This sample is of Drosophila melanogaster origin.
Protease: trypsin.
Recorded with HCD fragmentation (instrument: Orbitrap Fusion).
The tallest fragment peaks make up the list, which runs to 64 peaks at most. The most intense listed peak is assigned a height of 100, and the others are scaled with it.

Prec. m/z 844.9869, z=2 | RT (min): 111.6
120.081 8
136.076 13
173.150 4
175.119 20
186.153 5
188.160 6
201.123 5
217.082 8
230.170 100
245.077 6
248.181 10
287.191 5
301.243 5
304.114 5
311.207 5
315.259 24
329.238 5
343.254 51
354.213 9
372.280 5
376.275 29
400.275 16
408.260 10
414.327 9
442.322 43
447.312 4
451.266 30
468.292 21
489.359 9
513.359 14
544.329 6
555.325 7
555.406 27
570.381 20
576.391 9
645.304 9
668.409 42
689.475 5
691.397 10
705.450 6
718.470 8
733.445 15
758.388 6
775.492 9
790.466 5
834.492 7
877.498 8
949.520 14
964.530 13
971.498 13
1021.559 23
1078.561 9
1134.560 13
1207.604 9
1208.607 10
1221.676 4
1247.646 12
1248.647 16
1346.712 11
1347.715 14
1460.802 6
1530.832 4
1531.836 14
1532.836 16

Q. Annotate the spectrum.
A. [(175.119, "y1 +R"), (468.292, "y4 +PPV"), (555.325, "y5 +S"), (668.409, "y6 +I"), (971.498, "y9 +GMD"), (1134.560, "y10 +Y"), (1247.646, "y11 +L"), (1346.712, "y12 +V"), (343.254, "b1 +[TMT6plex]-L"), (442.322, "b2 +V"), (555.406, "b3 +L"), (718.470, "b4 +Y"), (775.492, "b5 +G"), (1021.559, "b7 +MD"), (1221.676, "b9 +IS"), (354.213, "y3-NH3"), (451.266, "y4-NH3"), (315.259, "a1"), (414.327, "a2"), (201.123, "internal IS"), (136.076, "imm(Y)"), (230.170, "cleaved tag"), (1248.647, "y11 iso1"), (1347.715, "y12 iso1")]

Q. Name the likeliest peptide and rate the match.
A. {"[TMT6plex]-LVLYGMDISPPVR": "very strong, 99%"}

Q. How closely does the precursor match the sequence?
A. The calculated m/z equals 844.9840; accordingly, the error equals +3.5 ppm.

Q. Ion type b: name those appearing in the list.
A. b1, b2, b3, b4, b5, b7 and b9.